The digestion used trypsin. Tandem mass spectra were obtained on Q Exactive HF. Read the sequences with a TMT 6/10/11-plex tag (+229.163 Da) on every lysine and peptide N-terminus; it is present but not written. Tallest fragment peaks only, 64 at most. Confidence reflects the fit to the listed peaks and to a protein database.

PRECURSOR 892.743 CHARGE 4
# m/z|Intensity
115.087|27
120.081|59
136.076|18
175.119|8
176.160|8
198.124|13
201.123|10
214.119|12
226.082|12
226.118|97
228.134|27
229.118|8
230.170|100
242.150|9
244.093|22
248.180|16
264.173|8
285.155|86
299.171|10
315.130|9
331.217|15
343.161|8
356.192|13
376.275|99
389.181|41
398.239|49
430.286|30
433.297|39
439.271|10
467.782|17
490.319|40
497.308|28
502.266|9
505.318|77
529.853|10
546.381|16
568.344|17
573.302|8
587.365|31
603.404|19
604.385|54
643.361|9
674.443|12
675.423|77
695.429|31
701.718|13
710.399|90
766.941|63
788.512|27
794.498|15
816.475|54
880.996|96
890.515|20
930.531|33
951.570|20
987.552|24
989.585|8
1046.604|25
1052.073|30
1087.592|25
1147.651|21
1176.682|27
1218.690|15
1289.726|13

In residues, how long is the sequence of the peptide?
Length: 26 residues.

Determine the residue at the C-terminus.
Lysine (K)

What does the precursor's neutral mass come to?
Using (m/z − 1.00728) × 4, the mass is 3566.943 Da.

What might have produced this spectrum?
TGLSLKDMDLVEVNEAFAPQYLAVEK
Chance of being right: 0.99
Other candidates: -

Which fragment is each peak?
ion	m/z
y1	376.275
y2	505.318
y3	604.385
y4	675.423
y5	788.512
y6	951.570
y8	1176.682
b1	331.217
b6++	529.853
b7++	587.365
b9++	710.399
b10++	766.941
b11++	816.475
b12++	880.996
b13++	930.531
b14++	987.552
b15++	1052.073
b16++	1087.592
int PQ-CO	198.124
int LS	201.123
int VN	214.119
int NE-H2O	226.082
int PQ	226.118
int DL	229.118
int NE	244.093
int NEA	315.130
int EVN	343.161
int PQY	389.181
int PQYL	502.266
int PQYLA	573.302
immonium F	120.081
immonium Y	136.076
cleaved tag	230.170

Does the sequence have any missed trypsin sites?
Number missed: 1, directly after K6.

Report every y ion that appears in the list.
y1, y2, y3, y4, y5, y6 and y8.